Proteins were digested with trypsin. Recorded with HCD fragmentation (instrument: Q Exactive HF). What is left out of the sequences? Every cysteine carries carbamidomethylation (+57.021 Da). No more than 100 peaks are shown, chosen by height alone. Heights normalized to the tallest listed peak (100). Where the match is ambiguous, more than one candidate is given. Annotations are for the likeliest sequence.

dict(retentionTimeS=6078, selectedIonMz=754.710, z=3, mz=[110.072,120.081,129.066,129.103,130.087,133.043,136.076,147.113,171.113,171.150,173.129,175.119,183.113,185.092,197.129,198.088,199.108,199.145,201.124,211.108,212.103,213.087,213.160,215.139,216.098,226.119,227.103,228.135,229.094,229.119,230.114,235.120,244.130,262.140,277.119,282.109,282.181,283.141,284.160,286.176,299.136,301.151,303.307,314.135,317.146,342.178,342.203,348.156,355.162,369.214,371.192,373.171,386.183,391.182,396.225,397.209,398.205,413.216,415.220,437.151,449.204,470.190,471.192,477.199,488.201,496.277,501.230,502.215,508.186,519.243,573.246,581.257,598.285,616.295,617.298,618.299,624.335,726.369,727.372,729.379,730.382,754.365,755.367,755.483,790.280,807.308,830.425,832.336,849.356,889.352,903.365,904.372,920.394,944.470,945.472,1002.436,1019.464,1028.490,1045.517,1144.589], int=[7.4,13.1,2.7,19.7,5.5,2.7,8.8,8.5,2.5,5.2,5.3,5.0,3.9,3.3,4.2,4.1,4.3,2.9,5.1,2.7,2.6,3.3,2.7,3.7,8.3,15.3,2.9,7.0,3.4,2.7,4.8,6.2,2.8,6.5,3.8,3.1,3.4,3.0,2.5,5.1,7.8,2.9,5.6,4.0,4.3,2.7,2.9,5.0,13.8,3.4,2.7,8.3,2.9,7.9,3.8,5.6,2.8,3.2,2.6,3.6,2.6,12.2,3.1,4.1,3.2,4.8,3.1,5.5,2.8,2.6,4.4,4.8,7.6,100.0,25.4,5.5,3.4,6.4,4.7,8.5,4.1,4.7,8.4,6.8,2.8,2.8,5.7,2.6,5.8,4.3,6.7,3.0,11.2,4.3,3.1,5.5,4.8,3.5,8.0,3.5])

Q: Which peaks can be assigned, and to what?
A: [(147.11, "y1 +K"), (262.14, "y2 +D"), (391.18, "y3 +E"), (519.24, "y4 +Q"), (616.30, "y5 +P"), (729.38, "y6 +I"), (830.43, "y7 +T"), (944.47, "y8 +N"), (1045.52, "y9 +T"), (1144.59, "y10 +V"), (228.14, "b2 +IN"), (342.18, "b3 +N"), (413.22, "b4 +A"), (573.25, "b5 +C"), (849.36, "b7 +FE"), (920.39, "b8 +A"), (1019.46, "b9 +V"), (129.10, "y1-18"), (130.09, "y1-17"), (244.13, "y2-18"), (373.17, "y3-18"), (501.23, "y4-18"), (502.22, "y4-17"), (598.29, "y5-18"), (1028.49, "y9-17"), (211.11, "b2-17"), (832.34, "b7-17"), (903.37, "b8-17"), (1002.44, "b9-17"), (171.11, "AV internal"), (171.15, "VV-28 internal"), (173.13, "VT-28 internal"), (183.11, "VT-18 internal"), (197.13, "TI-18 internal"), (198.09, "TN-18 internal"), (199.15, "VV internal"), (201.12, "VT internal"), (215.14, "TI internal"), (216.10, "TN internal"), (226.12, "PQ internal"), (229.09, "NN internal"), (277.12, "FE internal"), (299.14, "TNT-18 internal"), (317.15, "TNT internal"), (348.16, "FEA internal"), (355.16, "PQE internal"), (437.15, "CFE internal"), (470.19, "PQED internal"), (508.19, "ACFE internal"), (120.08, "immonium F"), (133.04, "immonium C(cam)"), (471.19, "PQED internal M+1"), (617.30, "y5 M+1"), (618.30, "y5 M+2"), (730.38, "y6 M+1"), (904.37, "b8-17 M+1"), (945.47, "y8 M+1")]

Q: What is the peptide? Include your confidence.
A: INNACFEAVVVTNTIPQEDK
ID confidence: 99%

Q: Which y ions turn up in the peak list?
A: y1, y2, y3, y4, y5, y6, y7, y8, y9 and y10.